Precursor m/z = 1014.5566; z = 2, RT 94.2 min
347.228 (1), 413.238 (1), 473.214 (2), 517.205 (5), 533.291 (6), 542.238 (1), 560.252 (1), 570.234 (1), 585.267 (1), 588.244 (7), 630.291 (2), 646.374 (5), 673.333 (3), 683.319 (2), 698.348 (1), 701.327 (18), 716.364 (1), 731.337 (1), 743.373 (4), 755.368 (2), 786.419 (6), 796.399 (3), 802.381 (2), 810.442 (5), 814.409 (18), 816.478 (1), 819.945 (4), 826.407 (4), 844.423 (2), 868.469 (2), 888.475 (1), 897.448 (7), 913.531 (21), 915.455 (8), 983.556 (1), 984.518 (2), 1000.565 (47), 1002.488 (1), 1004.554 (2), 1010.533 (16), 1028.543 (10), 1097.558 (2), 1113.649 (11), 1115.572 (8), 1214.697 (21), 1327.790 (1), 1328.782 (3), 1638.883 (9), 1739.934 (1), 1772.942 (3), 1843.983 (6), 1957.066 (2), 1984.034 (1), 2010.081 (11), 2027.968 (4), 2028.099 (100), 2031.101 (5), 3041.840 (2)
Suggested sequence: ALAGC[Carbamidomethyl]DLLTISPGLLGELSK
Confidence: secure
Mods: carbamidomethylation on C5
Formula: C89H154N22O29S
Precursor mass error: +0.7 ppm
Bonds covered: 14 of 19
Precursor neutral mass: 2027.099 Da
Order taken from the database: G4-C5, G13-L14, G16-E17, L18-K20
Peak labels:
347.228  y3
533.291  y5
646.374  y6
816.478  y8
913.531  y9
1000.565  y10
1113.649  y11
1214.697  y12
1327.790  y13
1772.942  y17
1843.983  y18
1957.066  y19
473.214  b5
588.244  b6
701.327  b7
814.409  b8
915.455  b9
1028.543  b10
1115.572  b11
570.234  b6-H2O
683.319  b7-H2O
796.399  b8-H2O
897.448  b9-H2O
1010.533  b10-H2O
1097.558  b11-H2O
560.252  a6
673.333  a7
786.419  a8
2028.099  precursor
413.238  int LLGE

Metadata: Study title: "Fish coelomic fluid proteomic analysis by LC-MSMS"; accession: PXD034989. The peptides come from proteins digested with trypsin. Spectra were acquired on timsTOF Pro.